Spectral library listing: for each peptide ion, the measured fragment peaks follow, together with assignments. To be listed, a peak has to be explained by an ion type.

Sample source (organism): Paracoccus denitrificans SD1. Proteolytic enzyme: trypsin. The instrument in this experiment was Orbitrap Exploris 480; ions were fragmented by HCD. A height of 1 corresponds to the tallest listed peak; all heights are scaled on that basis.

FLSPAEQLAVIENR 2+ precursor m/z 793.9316
1326.701=0.585 <y12>
1239.670=0.884 <y11>
1142.614=0.386 <y10>
1071.579=0.521 <y9>
1054.554=0.046 <y9-NH3>
1053.567=0.047 <y9-H2O>
942.536=0.587 <y8>
925.513=0.079 <y8-NH3>
886.466=0.037 <b8>
814.477=0.660 <y7>
701.394=1.000 <y6>
663.853=0.320 <y12++>
655.345=0.102 <y12-NH3++>
654.850=0.096 <y12-H2O++>
630.357=0.515 <y5>
620.338=0.992 <y11++>
611.828=0.122 <y11-NH3++>
611.332=0.079 <y11-H2O++>
610.320=0.142 <int(PAEQLA)>
539.281=0.161 <int(PAEQL)>
531.288=0.638 <y4>
516.281=0.035 <b5>
426.198=0.266 <int(PAEQ)>
418.204=0.369 <y3>
385.172=0.171 <int(SPAE)>
357.178=0.040 <int(IEN)>
348.192=0.252 <b3>
330.181=0.044 <b3-H2O>
298.140=0.301 <int(PAE)>
289.161=0.346 <y2>
272.135=0.062 <y2-NH3>
261.160=0.758 <b2>
258.109=0.051 <int(EQ)>
256.129=0.233 <int(SPA)>
238.119=0.156 <int(SPA-H2O)>
233.165=0.967 <a2>
201.123=0.088 <int(LS)>
185.092=0.187 <int(SP)>
175.119=0.147 <y1>
169.097=0.255 <int(PA)>
157.097=0.128 <int(SP-CO)>
141.102=0.166 <int(PA-CO)>
120.081=0.587 <immonium F>
Estimated confidence: 0.99

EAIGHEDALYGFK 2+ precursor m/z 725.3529
1303.592=0.046 <b12>
1249.621=0.087 <y11>
1156.526=0.177 <b11>
1138.516=0.092 <b11-H2O>
1136.536=0.614 <y10>
1081.488=0.046 <b10-H2O>
1079.514=0.270 <y9>
942.455=0.611 <y8>
936.440=0.212 <b9>
924.445=0.062 <y8-H2O>
918.431=0.159 <b9-H2O>
908.446=0.049 <a9>
823.358=0.216 <b8>
813.412=0.299 <y7>
805.345=0.161 <b8-H2O>
752.318=0.073 <b7>
734.310=0.109 <b7-H2O>
716.348=1.000 <parent-H2O++>
698.388=0.192 <y6>
660.831=0.153 <y12++>
637.292=0.090 <b6>
627.349=0.130 <y5>
625.314=0.539 <y11++>
619.282=0.063 <b6-H2O>
616.308=0.026 <y11-H2O++>
568.772=0.881 <y10++>
559.766=0.024 <y10-H2O++>
540.261=0.693 <y9++>
514.266=0.329 <y4>
508.253=0.135 <b5>
490.238=0.090 <b5-H2O>
480.257=0.135 <a5>
439.156=0.055 <int(GHED)>
351.202=0.520 <y3>
324.131=0.050 <int(GHE)>
314.170=0.056 <b3>
308.171=0.025 <int(IGH)>
296.160=0.085 <b3-H2O>
294.181=0.268 <y2>
201.087=0.642 <b2>
195.088=0.206 <int(GH)>
183.077=0.098 <b2-H2O>
173.092=0.208 <a2>
167.092=0.099 <int(GH-CO)>
147.113=0.525 <y1>
136.076=0.204 <immonium Y>
130.086=0.227 <y1-NH3>
129.102=0.268 <y1-H2O>
120.081=0.406 <immonium F>
110.072=0.221 <immonium H>
Estimated confidence: 0.99

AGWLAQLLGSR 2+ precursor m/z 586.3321
857.517=0.456 <y8>
744.437=0.899 <y7>
727.405=0.032 <y7-NH3>
673.400=0.364 <y6>
656.381=0.037 <y6-NH3>
545.342=0.190 <y5>
432.258=0.152 <y4>
428.228=0.111 <b4>
400.233=0.040 <a4>
357.194=0.028 <int(GWL)>
319.173=0.177 <y3>
315.145=0.440 <b3>
313.187=0.043 <int(LAQ)>
244.108=0.177 <int(GW)>
175.119=0.237 <y1>
159.092=1.000 <immonium W>
158.093=0.038 <y1-NH3>
101.072=0.036 <a2>
86.097=0.794 <immonium L/I>
84.045=0.060 <immonium Q-NH3>
Estimated confidence: 0.99

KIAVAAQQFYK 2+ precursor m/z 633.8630
1138.626=0.149 <y10>
1025.541=0.509 <y9>
957.545=0.035 <b9>
954.502=0.144 <y8>
810.484=0.041 <b8>
784.396=0.115 <y6>
713.360=0.042 <y5>
585.301=0.045 <y4>
457.239=0.053 <y3>
412.294=0.038 <b4>
384.296=0.046 <a4>
313.222=0.040 <b3>
310.177=0.065 <y2>
285.228=0.034 <a3>
242.186=0.078 <b2>
242.150=0.032 <int(AVA)>
233.165=0.031 <b5-H2O++>
225.159=0.034 <b2-NH3>
224.176=0.052 <b2-H2O>
214.192=0.053 <a2>
147.113=0.076 <y1>
136.076=0.076 <immonium Y>
130.087=0.044 <y1-NH3>
129.102=1.000 <y1-H2O>
120.081=0.060 <immonium F>
101.108=0.092 <a1>
Estimated confidence: 0.99

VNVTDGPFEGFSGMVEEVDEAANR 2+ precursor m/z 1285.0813
2256.964=0.079 <y21>
2155.934=0.175 <y20>
2040.910=0.318 <y19>
1983.889=0.262 <y18>
1886.823=0.068 <y17>
1739.755=0.284 <y16>
1721.739=0.066 <y16-H2O>
1610.712=1.000 <y15>
1593.695=0.053 <y15-NH3>
1592.699=0.042 <y15-H2O>
1553.689=0.248 <y14>
1406.620=0.730 <y13>
1319.589=0.474 <y12>
1262.569=0.148 <y11>
1163.537=0.056 <b11>
1131.527=0.339 <y10>
1129.491=0.079 <y21++ M+1>
1128.990=0.041 <y21++>
1032.459=0.460 <y9>
1020.953=0.137 <y19++>
1016.459=0.046 <b10>
1014.449=0.045 <y9-H2O>
1012.440=0.043 <y19-NH3++>
1011.950=0.039 <y19-H2O++>
992.440=0.162 <y18++>
959.445=0.134 <b9>
942.426=0.064 <b9-NH3>
941.437=0.063 <b9-H2O>
903.416=0.278 <y8>
830.404=0.072 <b8>
774.373=0.238 <y7>
675.305=0.400 <y6>
586.283=0.086 <b6>
569.259=0.046 <b6-NH3>
568.273=0.060 <b6-H2O>
560.278=0.348 <y5>
529.262=0.064 <b5>
511.251=0.050 <b5-H2O>
431.234=0.234 <y4>
414.235=0.094 <b4>
396.223=0.050 <b4-H2O>
374.171=0.078 <int(PFE)>
360.199=0.221 <y3>
315.165=0.039 <int(NVT)>
313.187=0.197 <b3>
302.150=0.045 <int(GPF)>
289.161=0.152 <y2>
214.118=0.519 <b2>
201.123=0.039 <int(VT)>
197.092=0.047 <b2-NH3>
186.124=0.045 <a2>
Estimated confidence: 0.99

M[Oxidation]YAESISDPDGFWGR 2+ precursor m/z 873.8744
1436.644=0.246 <y13>
1365.606=0.256 <y12>
1236.567=0.358 <y11>
1149.533=0.171 <y10>
1036.448=0.511 <y9>
949.418=0.139 <y8>
834.389=1.000 <y7>
817.368=0.028 <y7-NH3>
693.294=0.035 <b6-H2O>
622.309=0.368 <y5>
598.216=0.066 <b5>
580.206=0.072 <b5-H2O>
511.186=0.148 <b4>
483.189=0.028 <a4>
447.188=0.068 <b4-CH4SO>
418.221=0.108 <y3>
382.143=0.549 <b3>
318.145=0.118 <b3-CH4SO>
311.106=0.605 <b2>
288.119=0.042 <int(AES)>
283.111=0.558 <a2>
270.109=0.029 <int(PDG)>
247.108=0.068 <b2-CH4SO>
232.141=0.131 <y2>
201.124=0.025 <int(SI)>
201.087=0.040 <int(AE)>
175.119=0.088 <y1>
136.076=0.031 <immonium Y>
Estimated confidence: 0.99